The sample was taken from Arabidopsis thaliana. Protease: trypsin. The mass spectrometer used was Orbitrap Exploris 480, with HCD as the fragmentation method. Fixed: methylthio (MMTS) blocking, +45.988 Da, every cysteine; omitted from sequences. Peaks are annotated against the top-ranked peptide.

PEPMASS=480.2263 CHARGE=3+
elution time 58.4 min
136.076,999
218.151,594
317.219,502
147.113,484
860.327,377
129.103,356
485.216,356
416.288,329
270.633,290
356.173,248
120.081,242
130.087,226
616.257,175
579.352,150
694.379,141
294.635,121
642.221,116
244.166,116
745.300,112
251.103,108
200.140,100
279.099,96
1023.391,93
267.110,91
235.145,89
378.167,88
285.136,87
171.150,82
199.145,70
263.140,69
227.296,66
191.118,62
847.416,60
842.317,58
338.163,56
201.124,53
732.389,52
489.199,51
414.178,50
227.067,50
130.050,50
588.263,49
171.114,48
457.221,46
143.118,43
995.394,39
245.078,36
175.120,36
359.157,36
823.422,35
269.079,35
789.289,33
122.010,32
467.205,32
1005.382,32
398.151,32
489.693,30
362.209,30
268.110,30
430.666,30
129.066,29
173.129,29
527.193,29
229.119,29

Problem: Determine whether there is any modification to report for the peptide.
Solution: No reportable modification.

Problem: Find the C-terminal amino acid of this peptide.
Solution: K, that is, lysine.

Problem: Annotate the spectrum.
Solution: {"imm F": 120.08, "y1-18": 129.10, "y1-17": 130.09, "imm Y": 136.08, "int VA-28": 143.12, "y1": 147.11, "int VA": 171.11, "int VV-28": 171.15, "a2": 191.12, "int VV": 199.15, "y2-18": 200.14, "y2-17": 201.12, "y2": 218.15, "int ED-18": 227.07, "int YV-28": 235.15, "int ED": 245.08, "int DY-28": 251.10, "int YV": 263.14, "int HE": 267.11, "int DY": 279.10, "int FH": 285.14, "y3": 317.22, "b3-18": 338.16, "b3": 356.17, "int YVV": 362.21, "int DYV": 378.17, "int HEM": 398.15, "int FHE": 414.18, "y4": 416.29, "b7(2+)": 430.67, "a4": 457.22, "b4-18": 467.21, "b4": 485.22, "int HEME": 527.19, "y5": 579.35, "a5": 588.26, "b5": 616.26, "y6": 694.38, "b6": 745.30, "y7": 823.42, "b7-18": 842.32, "b7": 860.33, "a8": 995.39, "b8-18": 1005.38, "b8": 1023.39}

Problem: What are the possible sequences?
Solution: AFHEMEDYVVAK
Posterior probability: 0.99
Could also be: none in contention